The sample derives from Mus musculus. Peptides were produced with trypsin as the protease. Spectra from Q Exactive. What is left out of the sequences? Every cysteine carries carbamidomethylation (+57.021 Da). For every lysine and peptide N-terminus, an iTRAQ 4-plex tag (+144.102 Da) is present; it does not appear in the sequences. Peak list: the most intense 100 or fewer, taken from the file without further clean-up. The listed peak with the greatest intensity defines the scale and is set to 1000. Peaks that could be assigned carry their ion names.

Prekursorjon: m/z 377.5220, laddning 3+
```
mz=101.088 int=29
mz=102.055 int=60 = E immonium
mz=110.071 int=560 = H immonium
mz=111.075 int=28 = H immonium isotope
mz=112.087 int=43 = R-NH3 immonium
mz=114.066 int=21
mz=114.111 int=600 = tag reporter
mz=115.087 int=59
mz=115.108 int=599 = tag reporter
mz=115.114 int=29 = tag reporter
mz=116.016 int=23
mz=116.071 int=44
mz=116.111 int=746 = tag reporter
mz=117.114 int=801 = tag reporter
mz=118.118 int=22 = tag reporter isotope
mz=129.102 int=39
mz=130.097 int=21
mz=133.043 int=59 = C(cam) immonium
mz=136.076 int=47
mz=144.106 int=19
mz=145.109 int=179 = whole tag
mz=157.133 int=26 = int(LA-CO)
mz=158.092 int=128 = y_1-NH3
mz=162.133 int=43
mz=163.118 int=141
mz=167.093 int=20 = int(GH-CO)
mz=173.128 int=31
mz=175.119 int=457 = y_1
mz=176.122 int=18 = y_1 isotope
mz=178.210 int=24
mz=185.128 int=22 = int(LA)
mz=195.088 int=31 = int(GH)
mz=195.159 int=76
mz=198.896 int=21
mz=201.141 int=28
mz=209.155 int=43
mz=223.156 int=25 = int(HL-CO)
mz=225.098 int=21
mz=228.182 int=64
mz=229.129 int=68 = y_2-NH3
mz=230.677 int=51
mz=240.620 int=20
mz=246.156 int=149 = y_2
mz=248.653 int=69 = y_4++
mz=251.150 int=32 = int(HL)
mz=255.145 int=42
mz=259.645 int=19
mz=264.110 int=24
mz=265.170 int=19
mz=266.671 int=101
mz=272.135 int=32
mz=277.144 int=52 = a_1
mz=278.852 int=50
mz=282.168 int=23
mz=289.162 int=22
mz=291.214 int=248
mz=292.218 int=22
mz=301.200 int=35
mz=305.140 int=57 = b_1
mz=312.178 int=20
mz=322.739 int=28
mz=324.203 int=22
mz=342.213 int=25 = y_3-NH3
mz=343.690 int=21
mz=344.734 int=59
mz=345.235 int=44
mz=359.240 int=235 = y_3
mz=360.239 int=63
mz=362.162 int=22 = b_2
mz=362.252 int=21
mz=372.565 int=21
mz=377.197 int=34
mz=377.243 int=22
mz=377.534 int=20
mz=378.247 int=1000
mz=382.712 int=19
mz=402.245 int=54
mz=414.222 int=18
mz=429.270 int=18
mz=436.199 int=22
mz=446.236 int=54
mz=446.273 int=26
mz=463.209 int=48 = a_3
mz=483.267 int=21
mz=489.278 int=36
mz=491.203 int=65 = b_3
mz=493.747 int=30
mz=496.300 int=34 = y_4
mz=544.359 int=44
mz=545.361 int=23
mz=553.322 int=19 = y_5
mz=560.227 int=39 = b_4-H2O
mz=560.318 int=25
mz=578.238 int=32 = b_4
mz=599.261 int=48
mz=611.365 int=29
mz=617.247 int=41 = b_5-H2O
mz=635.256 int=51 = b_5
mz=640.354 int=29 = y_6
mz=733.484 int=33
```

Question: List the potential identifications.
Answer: CGESGHLAR
Confidence: almost certain, 99%
Close rivals: none

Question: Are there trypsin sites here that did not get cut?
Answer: It has none.

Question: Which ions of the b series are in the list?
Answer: b1, b2, b3, b4 and b5.

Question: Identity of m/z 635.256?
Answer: Ion: b_5. m/z: 635.256. Corresponds to the first 5 residues (CGESG), charge 1+.